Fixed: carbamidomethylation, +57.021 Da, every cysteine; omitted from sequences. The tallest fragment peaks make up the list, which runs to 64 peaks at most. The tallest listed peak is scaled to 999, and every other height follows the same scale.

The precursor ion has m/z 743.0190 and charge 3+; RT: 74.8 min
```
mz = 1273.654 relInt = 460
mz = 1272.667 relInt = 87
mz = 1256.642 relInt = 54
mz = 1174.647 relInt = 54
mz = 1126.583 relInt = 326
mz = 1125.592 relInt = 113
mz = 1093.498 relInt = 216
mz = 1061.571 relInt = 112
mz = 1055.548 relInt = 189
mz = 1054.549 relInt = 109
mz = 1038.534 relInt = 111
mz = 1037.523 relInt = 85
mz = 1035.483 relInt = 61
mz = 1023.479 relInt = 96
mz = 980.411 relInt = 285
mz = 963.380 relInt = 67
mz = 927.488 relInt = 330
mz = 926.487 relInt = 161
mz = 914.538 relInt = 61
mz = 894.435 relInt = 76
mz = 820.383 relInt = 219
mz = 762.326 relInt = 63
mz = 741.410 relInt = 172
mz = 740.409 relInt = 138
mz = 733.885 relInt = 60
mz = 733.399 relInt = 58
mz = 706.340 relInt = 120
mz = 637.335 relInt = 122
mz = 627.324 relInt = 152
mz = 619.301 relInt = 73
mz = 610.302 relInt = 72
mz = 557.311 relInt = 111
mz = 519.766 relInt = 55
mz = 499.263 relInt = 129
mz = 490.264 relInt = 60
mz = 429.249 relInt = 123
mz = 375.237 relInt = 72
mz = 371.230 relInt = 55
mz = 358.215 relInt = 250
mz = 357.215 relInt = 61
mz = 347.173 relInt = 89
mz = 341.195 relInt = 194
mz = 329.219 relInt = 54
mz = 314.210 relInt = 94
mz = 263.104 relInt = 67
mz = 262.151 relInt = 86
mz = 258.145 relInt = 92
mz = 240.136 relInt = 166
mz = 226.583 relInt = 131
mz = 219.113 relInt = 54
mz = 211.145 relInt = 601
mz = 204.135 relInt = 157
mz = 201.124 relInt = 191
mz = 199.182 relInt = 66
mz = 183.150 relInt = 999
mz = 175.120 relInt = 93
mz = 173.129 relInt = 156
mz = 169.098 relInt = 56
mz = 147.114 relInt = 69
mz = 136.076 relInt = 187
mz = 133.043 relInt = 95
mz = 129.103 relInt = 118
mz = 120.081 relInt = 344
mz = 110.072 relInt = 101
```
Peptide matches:
1. VSAVLFDMDGVLCNSEDLSR: 99%
Modifications: only the fixed ones | Monoisotopic mass: 2226.0297 Da | Precursor error: +2.5 ppm | Matched intensity: 24% | Precursor neutral mass: 2226.035 Da | Order not shown by the fragments: V1-A3, L5-G10
Ions assigned: 120.081 (imm. F); 980.411 (y8); 820.383 (y7); 1093.498 (y9); 240.136 (b3-H2O); 706.340 (y6); 133.043 (imm. C(cam)); 175.120 (y1); 258.145 (b3); 262.151 (y2); 619.301 (y5); 375.237 (y3); 963.380 (y8-NH3); 357.215 (b4); 1035.483 (b10); 490.264 (y4); 169.098 (b2-H2O); 371.230 (internal SAVL); 329.219 (a4)

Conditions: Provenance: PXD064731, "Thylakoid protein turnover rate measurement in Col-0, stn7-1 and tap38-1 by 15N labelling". Biological source: Arabidopsis thaliana. Conditions of this sample: strain: Col-0; genotype: wild type; treatment: 15N metabolic labelling. For digestion, trypsin was used. Data were collected with HCD fragmentation on Orbitrap Exploris 240.